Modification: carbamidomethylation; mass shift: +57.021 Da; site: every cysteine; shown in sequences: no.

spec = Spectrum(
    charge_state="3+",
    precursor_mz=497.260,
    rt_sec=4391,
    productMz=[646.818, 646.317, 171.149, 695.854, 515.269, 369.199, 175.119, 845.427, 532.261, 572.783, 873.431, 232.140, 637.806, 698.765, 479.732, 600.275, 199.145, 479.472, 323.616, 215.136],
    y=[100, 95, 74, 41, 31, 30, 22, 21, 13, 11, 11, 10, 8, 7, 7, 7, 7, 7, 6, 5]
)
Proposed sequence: VVFDRGGNLYHGR
Confidence in the match: moderate, 75%
Also possible: VVFDRGGNIYHGR (very low, 20%)
Neutral mass: 1488.758 Da
Fragment matches (best match): a2 (171.149), y1 (175.119), b2 (199.145), y2 (232.140), y3 (369.199), y9²⁺ (515.269), y4 (532.261), y10²⁺ (572.783), y11-NH3²⁺ (637.806), y11²⁺ (646.317), y11²⁺ 13C (646.818), y12²⁺ (695.854), b8 (845.427), y8 (873.431)

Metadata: Recorded for this sample: organism: Trichodesmium; material: colonies of mixed morphology; setting: open ocean surface, subtropical Atlantic; extract: SDS protein extract, tryptic digest. For digestion, trypsin was used. Measurements were performed with Q Exactive HF as the instrument.